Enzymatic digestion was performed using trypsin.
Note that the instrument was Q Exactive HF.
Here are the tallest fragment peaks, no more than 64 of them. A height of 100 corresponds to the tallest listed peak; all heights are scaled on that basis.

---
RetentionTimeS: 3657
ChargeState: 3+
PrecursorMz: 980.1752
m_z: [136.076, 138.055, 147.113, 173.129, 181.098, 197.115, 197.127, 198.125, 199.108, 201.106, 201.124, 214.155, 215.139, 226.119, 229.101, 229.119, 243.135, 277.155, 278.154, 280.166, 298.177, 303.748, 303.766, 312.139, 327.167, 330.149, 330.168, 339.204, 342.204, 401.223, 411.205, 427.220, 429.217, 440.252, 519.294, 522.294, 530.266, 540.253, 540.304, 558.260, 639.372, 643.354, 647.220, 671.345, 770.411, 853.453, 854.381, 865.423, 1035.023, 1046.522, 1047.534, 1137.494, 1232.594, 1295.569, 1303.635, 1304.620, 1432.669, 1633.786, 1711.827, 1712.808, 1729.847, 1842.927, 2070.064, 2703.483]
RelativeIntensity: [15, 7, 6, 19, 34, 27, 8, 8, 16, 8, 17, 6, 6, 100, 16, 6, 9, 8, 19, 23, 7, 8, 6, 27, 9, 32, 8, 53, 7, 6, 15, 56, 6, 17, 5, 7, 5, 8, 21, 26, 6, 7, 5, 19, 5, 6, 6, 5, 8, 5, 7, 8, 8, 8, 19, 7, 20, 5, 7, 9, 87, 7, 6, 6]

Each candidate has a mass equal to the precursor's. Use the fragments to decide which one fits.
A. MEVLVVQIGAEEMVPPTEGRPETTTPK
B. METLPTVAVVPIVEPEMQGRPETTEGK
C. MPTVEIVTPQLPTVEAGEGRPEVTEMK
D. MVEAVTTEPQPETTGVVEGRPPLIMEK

Candidate C: MPTVEIVTPQLPTVEAGEGRPEVTEMK. Match counts for b and y ions: 1 for A, 1 for B, 15 for C and 2 for D.

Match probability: 99%
Fragment assignments: [(147.113, "y1"), (201.106, "a2"), (229.101, "b2"), (278.154, "y2"), (280.166, "PTV-18 internal"), (298.177, "PTV internal"), (312.139, "b3-18"), (327.167, "TPQ internal"), (330.149, "b3"), (330.168, "TVE internal"), (339.204, "PQL internal"), (342.204, "VEI internal"), (401.223, "a4"), (411.205, "b4-18"), (427.220, "PTVE internal"), (429.217, "b4"), (440.252, "TPQL internal"), (530.266, "a5"), (540.253, "b5-18"), (540.304, "PTVEI internal"), (558.260, "b5"), (639.372, "PTVEIV internal"), (671.345, "b6"), (770.411, "b7"), (853.453, "b8-18"), (865.423, "y16^2"), (1046.522, "y9"), (1232.594, "y11"), (1303.635, "y12"), (1432.669, "y13"), (1711.827, "y16-18"), (1712.808, "y16-17"), (1729.847, "y16"), (1842.927, "y17")]